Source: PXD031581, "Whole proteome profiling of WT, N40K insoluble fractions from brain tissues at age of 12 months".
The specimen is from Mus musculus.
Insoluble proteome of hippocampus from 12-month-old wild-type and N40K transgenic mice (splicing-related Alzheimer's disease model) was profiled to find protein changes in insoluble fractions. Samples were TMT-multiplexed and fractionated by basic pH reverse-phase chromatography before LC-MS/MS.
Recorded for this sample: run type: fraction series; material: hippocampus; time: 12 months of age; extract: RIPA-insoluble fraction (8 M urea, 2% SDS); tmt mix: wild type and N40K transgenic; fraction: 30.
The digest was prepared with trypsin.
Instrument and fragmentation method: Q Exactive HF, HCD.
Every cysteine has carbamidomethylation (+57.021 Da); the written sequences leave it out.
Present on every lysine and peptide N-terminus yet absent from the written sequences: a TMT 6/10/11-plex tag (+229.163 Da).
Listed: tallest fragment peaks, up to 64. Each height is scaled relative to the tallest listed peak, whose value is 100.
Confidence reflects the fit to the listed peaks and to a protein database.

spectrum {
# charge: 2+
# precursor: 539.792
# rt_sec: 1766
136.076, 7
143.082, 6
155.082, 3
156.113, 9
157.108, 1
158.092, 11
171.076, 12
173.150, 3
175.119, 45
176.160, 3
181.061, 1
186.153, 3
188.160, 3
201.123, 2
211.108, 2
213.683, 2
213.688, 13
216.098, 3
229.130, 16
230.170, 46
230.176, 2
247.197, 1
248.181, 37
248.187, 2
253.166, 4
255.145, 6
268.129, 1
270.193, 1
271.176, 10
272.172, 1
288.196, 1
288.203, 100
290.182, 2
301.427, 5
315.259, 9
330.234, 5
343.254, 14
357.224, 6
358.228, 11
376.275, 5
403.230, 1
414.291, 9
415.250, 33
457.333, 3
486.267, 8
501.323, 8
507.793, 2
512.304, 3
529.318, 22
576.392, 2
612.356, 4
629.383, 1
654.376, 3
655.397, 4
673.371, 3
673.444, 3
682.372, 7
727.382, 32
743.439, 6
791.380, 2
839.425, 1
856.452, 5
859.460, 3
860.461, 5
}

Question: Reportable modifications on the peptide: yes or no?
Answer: Reportable modification: yes; oxidation on M4.

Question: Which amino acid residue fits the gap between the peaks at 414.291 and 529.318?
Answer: Peak-to-peak difference 115.027; matches aspartate (D), residue mass 115.027.

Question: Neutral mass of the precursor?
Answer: By the relation M = (m/z − 1.00728) × 2, M is 1077.569 Da.

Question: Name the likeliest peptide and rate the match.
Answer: LADM[+15.9949]DLR
Posterior probability: 0.99

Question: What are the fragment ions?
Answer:
y1-18: 157.108
y1-17: 158.092
y1: 175.119
whole tag: 230.170
y2-18: 270.193
y2-17: 271.176
y2: 288.203
a1: 315.259
b1: 343.254
y3: 403.230
b2: 414.291
y4-64: 486.267
a3: 501.323
p-64^2+: 507.793
b3: 529.318
b4-64: 612.356
b5-64: 727.382
b5: 791.380

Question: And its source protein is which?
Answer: TNF receptor-associated factor 3 (Traf3, Q60803), residues 398 to 404.